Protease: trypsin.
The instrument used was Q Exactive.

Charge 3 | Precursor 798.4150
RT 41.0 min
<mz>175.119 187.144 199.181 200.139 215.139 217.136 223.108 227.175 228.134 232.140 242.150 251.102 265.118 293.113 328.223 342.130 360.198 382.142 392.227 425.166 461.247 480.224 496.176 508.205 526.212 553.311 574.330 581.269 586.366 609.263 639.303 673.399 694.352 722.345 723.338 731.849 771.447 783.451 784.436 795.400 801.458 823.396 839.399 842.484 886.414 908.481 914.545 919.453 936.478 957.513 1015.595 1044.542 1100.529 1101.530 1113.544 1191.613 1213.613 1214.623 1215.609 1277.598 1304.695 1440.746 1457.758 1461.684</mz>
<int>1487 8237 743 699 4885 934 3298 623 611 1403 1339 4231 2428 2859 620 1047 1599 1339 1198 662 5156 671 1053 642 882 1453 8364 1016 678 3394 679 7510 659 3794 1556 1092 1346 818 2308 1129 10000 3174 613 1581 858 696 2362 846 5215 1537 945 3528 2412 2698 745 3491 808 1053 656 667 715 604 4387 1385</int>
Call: TLIEDNHIPEDTTIQVLTQGR (99%)
Mods: none
Formula: C102H169N29O37
Calculated monoisotopic mass: 2392.2234 Da
Precursor error: -0.1 ppm
Bond coverage: 14 of 20
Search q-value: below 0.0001
Residues the ladder does not order: T1-L2, E4-H7, P9-D11
Fragment matches: y1 (175.119), a2 (187.144), int LI-CO (199.181), int QV-CO (200.139), b2 (215.139), int LI (227.175), int QV (228.134), y2 (232.140), int IQ (242.150), b3 (328.223), int PED (342.130), y3 (360.198), y7-H2O(2+) (392.227), y4 (461.247), int EDNH (496.176), y5 (574.330), b11(2+) (639.303), y6 (673.399), y7-H2O (783.451), y7-NH3 (784.436), a7 (795.400), y7 (801.458), b7 (823.396), a8 (908.481), y8 (914.545), b8-NH3 (919.453), b8 (936.478), y9 (1015.595), b11 (1277.598), y13 (1457.758), b13-H2O (1461.684)